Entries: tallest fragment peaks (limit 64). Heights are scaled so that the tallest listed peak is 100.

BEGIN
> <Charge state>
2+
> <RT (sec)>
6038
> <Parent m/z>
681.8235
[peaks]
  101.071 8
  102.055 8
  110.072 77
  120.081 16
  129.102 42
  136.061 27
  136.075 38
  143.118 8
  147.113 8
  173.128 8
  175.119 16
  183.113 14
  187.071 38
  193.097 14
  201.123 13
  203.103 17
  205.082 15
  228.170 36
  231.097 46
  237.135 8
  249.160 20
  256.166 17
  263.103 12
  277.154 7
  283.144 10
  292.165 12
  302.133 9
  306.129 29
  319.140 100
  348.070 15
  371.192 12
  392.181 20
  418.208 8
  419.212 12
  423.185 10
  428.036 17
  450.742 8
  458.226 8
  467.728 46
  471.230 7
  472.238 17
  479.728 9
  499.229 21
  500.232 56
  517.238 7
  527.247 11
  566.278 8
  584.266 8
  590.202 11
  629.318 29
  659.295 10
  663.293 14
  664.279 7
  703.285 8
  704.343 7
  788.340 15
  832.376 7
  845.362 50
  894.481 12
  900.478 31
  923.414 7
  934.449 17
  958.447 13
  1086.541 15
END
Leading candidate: [+57.0215]-VVDSSGGEGIVTEG
How sure: tentative
Not ruled out: none close
Assignments:
102.055,imm. E
129.102,a1
187.071,y2-H2O
205.082,y2
228.170,a2
256.166,b2
302.133,int VDS
306.129,y3
371.192,b3
458.226,b4
527.247,b5-H2O
584.266,b6-H2O
659.295,b7
704.343,y7
788.340,b8
845.362,b9
958.447,b10

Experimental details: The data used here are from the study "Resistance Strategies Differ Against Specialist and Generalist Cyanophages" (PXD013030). Experimental condition: organism: Synechococcus; treatment: cyanophage infection. Digestion enzyme: trypsin. Tandem mass spectra were obtained on Q Exactive by means of HCD fragmentation.